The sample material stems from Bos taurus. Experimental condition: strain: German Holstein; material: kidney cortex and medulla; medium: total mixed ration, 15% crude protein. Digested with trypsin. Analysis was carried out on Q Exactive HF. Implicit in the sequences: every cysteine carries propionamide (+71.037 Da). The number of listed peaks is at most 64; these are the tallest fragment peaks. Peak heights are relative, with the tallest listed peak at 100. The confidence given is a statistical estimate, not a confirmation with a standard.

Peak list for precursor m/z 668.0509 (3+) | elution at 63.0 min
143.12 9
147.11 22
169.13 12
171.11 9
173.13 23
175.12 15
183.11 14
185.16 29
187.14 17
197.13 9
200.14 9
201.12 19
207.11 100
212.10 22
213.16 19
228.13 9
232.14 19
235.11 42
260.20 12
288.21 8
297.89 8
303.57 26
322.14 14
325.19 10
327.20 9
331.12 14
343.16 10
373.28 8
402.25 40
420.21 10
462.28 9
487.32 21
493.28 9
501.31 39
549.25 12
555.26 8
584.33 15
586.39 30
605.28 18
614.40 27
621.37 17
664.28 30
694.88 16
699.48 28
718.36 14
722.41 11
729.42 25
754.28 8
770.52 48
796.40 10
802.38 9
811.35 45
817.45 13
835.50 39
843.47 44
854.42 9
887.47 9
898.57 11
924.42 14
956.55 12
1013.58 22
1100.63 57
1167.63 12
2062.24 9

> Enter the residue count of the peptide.
Length: 18 residues.

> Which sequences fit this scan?
TIKHELLPNLNDLVAVGR, probability 0.99

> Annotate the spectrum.
175.12 -> y(1), 187.14 -> a(2), 197.13 -> b(2)-18, 228.13 -> int(AVG), 232.14 -> y(2), 325.19 -> int(LPN), 327.20 -> int(VAVG), 343.16 -> int(LND), 402.25 -> y(4), 462.28 -> b(4)-18, 493.28 -> int(HELL), 501.31 -> y(5), 584.33 -> y(11)^2+, 614.40 -> y(6), 694.88 -> b(12)^2+, 722.41 -> b(6), 729.42 -> y(7), 835.50 -> b(7), 843.47 -> y(8), 956.55 -> y(9), 1167.63 -> y(11)
Probably co-isolated: AYSDQAIVNLLK (2+, m/z 667.87): 147.11 -> y(1), 235.11 -> b(2), 260.20 -> y(2), 322.14 -> b(3), 373.28 -> y(3), 487.32 -> y(4), 586.39 -> y(5), 699.48 -> y(6), 770.52 -> y(7), 898.57 -> y(8), 1100.63 -> y(10)